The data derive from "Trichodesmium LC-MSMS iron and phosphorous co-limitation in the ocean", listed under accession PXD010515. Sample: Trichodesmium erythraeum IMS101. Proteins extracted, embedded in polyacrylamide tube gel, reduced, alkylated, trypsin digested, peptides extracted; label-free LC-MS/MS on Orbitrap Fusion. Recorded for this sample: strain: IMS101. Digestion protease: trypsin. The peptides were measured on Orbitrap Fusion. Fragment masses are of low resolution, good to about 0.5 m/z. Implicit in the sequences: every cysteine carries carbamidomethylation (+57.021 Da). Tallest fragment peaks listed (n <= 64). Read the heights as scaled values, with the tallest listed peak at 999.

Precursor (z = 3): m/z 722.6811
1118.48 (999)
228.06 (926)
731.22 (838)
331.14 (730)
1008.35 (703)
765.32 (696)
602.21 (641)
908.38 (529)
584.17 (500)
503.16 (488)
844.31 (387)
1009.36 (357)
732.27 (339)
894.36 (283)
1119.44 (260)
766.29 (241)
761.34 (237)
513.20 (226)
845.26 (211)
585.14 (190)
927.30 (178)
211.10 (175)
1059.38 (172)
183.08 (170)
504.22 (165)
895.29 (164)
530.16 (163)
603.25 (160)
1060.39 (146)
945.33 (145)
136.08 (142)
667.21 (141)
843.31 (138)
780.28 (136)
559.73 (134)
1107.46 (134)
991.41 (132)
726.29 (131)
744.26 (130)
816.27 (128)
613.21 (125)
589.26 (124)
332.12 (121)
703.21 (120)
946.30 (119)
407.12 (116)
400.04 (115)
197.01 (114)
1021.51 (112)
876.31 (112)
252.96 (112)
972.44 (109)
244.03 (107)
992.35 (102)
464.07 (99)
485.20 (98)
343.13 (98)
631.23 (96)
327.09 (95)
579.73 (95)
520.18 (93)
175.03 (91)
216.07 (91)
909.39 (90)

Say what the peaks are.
[(136.08, "imm Y"), (175.03, "y1"), (252.96, "b2"), (331.14, "y3"), (400.04, "b3"), (503.16, "y5"), (504.22, "y5 13C"), (513.20, "b4"), (530.16, "b9++"), (579.73, "b10++"), (584.17, "b5"), (585.14, "b5 13C"), (602.21, "y6"), (603.25, "y6 13C"), (703.21, "a6"), (731.22, "b6"), (732.27, "b6 13C"), (765.32, "y7"), (766.29, "y7 13C"), (844.31, "b7"), (845.26, "b7 13C"), (876.31, "y8-H2O"), (894.36, "y8"), (895.29, "y8 13C"), (945.33, "b8"), (991.41, "y9-NH3"), (992.35, "y9-NH3 13C"), (1008.35, "y9"), (1009.36, "y9 13C"), (1059.38, "b9"), (1060.39, "b9 13C"), (1107.46, "y10")]

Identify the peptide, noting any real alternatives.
{"HDM(+15.99)IAFLTNVNEYVGDVGR": "99%"}

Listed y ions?
y1, y3, y5, y6, y7, y8, y9 and y10.